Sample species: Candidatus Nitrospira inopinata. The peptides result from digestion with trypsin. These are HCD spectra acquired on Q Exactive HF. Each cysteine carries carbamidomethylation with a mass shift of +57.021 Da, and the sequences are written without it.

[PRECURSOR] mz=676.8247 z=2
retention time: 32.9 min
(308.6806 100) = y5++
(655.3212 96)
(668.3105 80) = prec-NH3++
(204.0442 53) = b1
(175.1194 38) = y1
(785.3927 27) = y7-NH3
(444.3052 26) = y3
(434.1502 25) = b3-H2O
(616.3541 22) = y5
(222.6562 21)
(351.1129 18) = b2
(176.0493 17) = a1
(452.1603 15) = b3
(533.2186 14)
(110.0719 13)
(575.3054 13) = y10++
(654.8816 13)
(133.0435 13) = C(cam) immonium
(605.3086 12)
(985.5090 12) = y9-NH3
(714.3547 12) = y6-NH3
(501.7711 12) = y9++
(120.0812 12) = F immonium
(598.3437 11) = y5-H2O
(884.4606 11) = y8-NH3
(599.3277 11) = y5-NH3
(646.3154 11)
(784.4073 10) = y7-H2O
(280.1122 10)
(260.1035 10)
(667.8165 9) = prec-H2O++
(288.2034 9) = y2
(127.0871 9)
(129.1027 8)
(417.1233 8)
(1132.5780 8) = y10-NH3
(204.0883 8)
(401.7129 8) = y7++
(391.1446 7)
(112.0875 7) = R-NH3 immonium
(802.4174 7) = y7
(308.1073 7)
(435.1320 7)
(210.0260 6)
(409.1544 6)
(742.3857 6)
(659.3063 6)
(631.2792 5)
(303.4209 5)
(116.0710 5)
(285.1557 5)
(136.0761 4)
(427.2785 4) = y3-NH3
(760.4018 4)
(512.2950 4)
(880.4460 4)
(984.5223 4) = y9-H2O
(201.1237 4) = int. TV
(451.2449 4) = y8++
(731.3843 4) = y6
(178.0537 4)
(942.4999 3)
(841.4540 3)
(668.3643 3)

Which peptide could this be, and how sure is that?
1) (+43.01)-CFTVADGDRLR (90%)

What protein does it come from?
Zinc metalloprotease (NITINOP_0671, A0A0S4KR53), residues 278 to 288.

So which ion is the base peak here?
The peak at m/z 308.6806 is assigned to y5++, which represents the last 5 residues (GDRLR), charge 2+.

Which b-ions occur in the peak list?
b1, b2 and b3.